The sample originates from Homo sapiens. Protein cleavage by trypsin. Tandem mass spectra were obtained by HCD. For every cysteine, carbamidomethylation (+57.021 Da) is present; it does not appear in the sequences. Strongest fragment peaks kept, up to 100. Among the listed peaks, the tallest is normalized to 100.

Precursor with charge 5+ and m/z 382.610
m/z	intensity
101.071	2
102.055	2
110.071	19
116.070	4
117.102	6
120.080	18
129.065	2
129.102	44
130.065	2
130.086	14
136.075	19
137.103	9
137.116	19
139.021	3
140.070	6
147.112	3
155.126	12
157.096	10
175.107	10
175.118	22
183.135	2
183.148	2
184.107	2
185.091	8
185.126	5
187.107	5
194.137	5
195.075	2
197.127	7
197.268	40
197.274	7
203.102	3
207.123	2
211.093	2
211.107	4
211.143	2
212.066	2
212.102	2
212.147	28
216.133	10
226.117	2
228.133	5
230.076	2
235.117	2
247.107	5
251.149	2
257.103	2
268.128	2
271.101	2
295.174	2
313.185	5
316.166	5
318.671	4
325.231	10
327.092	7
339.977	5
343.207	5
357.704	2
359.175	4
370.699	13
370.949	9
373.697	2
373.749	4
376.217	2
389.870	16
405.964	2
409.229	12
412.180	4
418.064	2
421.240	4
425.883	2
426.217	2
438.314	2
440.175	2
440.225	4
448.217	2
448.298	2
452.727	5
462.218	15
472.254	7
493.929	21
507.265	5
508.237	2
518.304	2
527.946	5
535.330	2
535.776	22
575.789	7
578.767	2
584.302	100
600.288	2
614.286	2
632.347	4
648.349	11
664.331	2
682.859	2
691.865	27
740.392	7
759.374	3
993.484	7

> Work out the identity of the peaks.
imm(Q) at 101.07 | imm(H) at 110.07 | imm(Y) at 136.08 | y1 at 175.12 | b2-NH3 at 211.11 | PGG internal at 212.10 | b2 at 228.13 | GGD internal at 230.08 | PSK-H2O internal at 295.17 | PSK internal at 313.19 | y10^3 at 389.87 | y3 at 409.23 | y6^2 at 421.24 | b9-NH3^2 at 440.23 | y13^3 at 493.93 | y8^2 at 507.27 | y9^2 at 535.78 | y10-NH3^2 at 575.79 | y10^2 at 584.30 | y11^2 at 648.35 | y12-H2O^2 at 682.86 | y12^2 at 691.87 | y13^2 at 740.39

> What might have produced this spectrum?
{"VQTTPSKPGGDRYIPHR": "90%"}

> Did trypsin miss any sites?
1 missed, following R12.

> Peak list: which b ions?
b2.

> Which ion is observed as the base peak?
m/z 584.302 = y10^2; the last 10 residues (PGGDRYIPHR), charge 2+.

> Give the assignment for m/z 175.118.
m/z 175.118 is labelled y1, which refers to the last residue (R), charge 1+.